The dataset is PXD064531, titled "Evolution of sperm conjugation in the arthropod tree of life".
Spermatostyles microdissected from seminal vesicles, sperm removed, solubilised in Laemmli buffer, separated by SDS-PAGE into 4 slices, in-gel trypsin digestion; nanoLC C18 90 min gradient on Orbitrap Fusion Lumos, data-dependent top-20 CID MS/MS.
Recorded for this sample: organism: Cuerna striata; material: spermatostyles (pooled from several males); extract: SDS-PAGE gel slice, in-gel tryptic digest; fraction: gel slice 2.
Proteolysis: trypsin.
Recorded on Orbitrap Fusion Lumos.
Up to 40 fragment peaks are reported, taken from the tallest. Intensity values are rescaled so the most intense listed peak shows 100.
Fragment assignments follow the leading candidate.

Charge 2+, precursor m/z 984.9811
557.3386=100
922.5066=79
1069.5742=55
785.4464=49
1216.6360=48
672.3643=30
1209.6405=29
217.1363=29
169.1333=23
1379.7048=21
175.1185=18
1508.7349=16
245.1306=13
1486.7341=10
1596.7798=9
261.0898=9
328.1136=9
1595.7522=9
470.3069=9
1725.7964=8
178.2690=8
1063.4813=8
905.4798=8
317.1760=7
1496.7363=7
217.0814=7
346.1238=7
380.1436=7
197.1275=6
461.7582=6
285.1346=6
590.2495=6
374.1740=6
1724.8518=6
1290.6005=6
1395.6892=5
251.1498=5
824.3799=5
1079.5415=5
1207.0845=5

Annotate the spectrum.
m/z 175.1185: y1 +R
m/z 470.3069: y4 +PVV
m/z 557.3386: y5 +S
m/z 672.3643: y6 +D
m/z 785.4464: y7 +L
m/z 922.5066: y8 +H
m/z 461.7582: y8++
m/z 1069.5742: y9 +F
m/z 1216.6360: y10 +F
m/z 1379.7048: y11 +Y
m/z 1508.7349: y12 +E
m/z 245.1306: b2 +LM
m/z 374.1740: b3 +E
m/z 590.2495: b5 +SE
m/z 905.4798: y8-NH3
m/z 217.1363: a2
m/z 169.1333: internal PV-CO
m/z 197.1275: internal PV
m/z 217.0814: internal ES
m/z 251.1498: internal HL
m/z 261.0898: internal ME
m/z 285.1346: internal FH
m/z 328.1136: internal ESE-H2O
m/z 346.1238: internal ESE
m/z 380.1436: internal SEY

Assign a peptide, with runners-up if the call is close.
LMESEYFFHLDSPVVR [very high, 99%]

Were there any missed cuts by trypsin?
No missed cleavages.

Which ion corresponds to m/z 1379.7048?
m/z 1379.7048 is labelled y11, which refers to the last 11 residues (YFFHLDSPVVR), charge 1+.